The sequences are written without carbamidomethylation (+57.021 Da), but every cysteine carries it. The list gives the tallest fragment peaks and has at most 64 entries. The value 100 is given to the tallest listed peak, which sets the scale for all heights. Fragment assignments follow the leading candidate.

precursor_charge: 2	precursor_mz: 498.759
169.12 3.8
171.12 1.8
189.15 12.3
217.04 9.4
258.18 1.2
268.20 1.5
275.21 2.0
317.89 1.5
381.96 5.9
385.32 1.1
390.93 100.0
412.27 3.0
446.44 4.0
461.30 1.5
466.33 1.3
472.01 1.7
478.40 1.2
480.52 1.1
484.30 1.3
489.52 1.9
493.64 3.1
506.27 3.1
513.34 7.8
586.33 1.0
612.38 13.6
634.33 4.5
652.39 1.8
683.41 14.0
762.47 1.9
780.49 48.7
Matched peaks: 275.21 = y2 +QK; 412.27 = y3 +H; 513.34 = y4 +T; 612.38 = y5 +V; 683.41 = y6 +A; 780.49 = y7 +P; 390.93 = y7^2; 217.04 = b2 +SE; 484.30 = b5 +PAV; 381.96 = y7-H2O^2; 446.44 = y8-H2O^2; 189.15 = a2
Peptide: SEPAVTHQK (0.99)
PTMs: none | Molecular formula: C42H69N13O15 | Backbone bonds with an ion: 6 of 8 | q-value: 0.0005 | Protein's organism: Pogona vitticeps

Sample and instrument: Taxonomy: Pogona vitticeps. Digested with trypsin. Acquired on Orbitrap Fusion Lumos. Expect fragment mass errors of up to 0.5 m/z.